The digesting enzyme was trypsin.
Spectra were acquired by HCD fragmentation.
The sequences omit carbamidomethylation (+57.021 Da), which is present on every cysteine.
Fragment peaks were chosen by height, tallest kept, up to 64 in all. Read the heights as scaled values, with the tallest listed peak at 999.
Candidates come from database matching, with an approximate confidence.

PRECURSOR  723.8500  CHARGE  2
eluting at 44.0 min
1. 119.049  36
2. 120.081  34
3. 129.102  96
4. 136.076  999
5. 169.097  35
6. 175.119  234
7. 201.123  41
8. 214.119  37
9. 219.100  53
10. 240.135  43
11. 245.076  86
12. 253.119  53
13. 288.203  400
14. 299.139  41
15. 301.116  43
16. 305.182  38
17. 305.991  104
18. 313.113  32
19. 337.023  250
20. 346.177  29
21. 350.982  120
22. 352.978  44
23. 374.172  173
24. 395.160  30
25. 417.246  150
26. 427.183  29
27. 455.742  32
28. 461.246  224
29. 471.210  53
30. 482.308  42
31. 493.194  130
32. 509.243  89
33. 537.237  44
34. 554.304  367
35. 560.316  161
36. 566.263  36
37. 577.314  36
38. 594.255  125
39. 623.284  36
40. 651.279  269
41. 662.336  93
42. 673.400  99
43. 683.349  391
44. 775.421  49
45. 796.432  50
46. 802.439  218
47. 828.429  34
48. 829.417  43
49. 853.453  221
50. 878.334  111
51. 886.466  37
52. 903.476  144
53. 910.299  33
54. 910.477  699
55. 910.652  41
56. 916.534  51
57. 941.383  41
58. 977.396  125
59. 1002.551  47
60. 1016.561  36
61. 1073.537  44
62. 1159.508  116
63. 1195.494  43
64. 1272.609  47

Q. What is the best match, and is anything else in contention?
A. [-17.0265]-QVYYGGIEHEIR
Est. probability: 0.90

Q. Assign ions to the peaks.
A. immonium Y at 136.076; y8 at 910.477; y2 at 288.203; y5 at 683.349; y4 at 554.304; b6 at 651.279; y1 at 175.119; y7 at 853.453; b3 at 374.172; y3 at 417.246; b5 at 594.255; b10 at 1159.508; a4 at 509.243; y6 at 796.432; b4 at 537.237; y9 at 1073.537; a6 at 623.284; a5 at 566.263; y8^2+ at 455.742; a3 at 346.177

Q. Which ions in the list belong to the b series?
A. b3, b4, b5, b6 and b10.

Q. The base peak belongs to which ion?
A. Ion: immonium Y. m/z: 136.076. Corresponds to the immonium ion of tyrosine.

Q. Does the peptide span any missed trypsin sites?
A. There are none.

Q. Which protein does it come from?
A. Small G protein signaling modulator 2 (SGSM2, O43147), residues 561 to 572.